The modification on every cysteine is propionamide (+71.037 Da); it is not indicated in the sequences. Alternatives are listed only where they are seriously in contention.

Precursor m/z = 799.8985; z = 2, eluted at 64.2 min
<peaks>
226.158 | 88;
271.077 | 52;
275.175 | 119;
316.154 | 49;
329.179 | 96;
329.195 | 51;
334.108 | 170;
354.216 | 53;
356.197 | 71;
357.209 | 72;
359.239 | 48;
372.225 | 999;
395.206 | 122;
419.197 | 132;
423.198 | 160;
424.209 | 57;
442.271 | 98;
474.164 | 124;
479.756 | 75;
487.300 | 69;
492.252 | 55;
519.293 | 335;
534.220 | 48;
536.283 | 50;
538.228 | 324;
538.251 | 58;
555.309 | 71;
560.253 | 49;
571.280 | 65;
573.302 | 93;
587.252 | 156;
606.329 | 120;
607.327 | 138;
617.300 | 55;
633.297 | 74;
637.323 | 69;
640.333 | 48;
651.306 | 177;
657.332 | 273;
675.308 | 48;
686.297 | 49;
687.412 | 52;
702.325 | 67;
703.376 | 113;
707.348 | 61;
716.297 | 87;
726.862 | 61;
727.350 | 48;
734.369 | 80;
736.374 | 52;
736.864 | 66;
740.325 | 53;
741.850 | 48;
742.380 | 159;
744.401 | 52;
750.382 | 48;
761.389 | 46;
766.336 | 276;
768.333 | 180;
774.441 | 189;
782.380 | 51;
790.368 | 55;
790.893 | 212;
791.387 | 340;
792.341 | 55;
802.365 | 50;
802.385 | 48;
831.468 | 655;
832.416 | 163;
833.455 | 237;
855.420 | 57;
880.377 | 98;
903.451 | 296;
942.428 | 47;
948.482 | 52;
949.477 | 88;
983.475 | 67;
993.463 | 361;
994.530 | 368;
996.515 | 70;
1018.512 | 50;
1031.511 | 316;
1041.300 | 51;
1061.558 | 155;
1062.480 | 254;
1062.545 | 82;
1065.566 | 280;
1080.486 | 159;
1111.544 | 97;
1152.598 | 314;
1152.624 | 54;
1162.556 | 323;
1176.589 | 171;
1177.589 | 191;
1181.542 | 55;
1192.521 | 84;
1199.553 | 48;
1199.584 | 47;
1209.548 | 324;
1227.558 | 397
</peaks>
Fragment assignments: {"359.239": "y3", "487.300": "y4", "687.412": "y6", "774.441": "y7", "831.468": "y8", "994.530": "y9", "1065.566": "y10", "1152.598": "y11", "734.369": "y14++", "334.108": "b3", "534.220": "b5", "768.333": "b7", "587.252": "b6-H2O", "740.325": "a7", "790.893": "prec-H2O++", "791.387": "prec-NH3++", "329.179": "internal SIQ"}
Shortlist: {"MSDLSAYGSSIQALR": "near certain"}
Modified residues: none
Formula: C67H111N19O24S
Calculated mass: 1597.7770 Da
Explained intensity: 24%
Cleavages seen: 10 of 14
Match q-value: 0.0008
Source protein: Spectrin alpha chain, non-erythrocytic 1 (SPTAN1, Q13813)
Species: Homo sapiens
Peptide ends: one end was not made by the enzyme

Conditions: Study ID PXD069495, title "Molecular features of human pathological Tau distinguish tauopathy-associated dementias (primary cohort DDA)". The material is from Homo sapiens. Recorded for this sample: material: cerebral cortex; clinical group: Alzheimer disease; extract: sarkosyl-insoluble fraction. Proteins were cut into peptides with trypsin. The instrument used was timsTOF Pro.